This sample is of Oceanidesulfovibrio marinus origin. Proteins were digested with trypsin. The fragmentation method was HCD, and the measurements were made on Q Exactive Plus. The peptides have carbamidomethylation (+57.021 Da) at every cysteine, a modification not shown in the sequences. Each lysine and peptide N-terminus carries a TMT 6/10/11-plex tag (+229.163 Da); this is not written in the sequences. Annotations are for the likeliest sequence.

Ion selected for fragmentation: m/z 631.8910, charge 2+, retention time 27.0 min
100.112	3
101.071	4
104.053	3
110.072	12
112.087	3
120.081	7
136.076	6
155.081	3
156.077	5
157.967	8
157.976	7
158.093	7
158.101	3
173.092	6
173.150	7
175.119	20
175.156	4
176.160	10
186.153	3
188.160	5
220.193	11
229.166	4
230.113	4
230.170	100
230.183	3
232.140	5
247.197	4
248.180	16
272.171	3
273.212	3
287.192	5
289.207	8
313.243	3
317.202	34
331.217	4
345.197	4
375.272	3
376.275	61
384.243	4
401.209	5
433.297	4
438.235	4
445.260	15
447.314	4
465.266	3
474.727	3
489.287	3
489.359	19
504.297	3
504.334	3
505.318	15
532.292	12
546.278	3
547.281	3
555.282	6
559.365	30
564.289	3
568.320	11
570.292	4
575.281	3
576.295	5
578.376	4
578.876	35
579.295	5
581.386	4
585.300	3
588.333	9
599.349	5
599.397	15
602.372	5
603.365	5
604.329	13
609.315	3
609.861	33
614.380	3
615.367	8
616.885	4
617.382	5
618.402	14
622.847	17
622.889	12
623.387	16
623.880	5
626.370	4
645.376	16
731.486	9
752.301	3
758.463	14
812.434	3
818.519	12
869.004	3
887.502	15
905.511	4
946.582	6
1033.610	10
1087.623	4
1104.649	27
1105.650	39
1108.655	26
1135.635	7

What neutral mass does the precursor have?
1261.767 Da; that is (m/z − 1.00728) times 2.

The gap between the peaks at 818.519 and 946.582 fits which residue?
Gap: 128.063 | Match: glutamine (Q) | Residue mass: 128.059

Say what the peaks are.
101.071 (imm Q), 230.170 (whole tag), 289.207 (a1), 317.202 (b1), 376.275 (y1), 445.260 (b2), 504.297 (a3), 505.318 (y2), 532.292 (b3), 617.382 (a4), 618.402 (y3), 622.889 (precursor-18^2), 623.387 (precursor-18^2 iso1), 645.376 (b4), 731.486 (y4), 758.463 (b5), 818.519 (y5), 887.502 (b6), 946.582 (y6)

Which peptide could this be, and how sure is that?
{"SQSLLEK": "99%"}

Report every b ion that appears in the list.
b1, b2, b3, b4, b5 and b6.

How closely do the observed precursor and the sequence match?
The computed m/z is 631.8896; the error is therefore +2.1 ppm.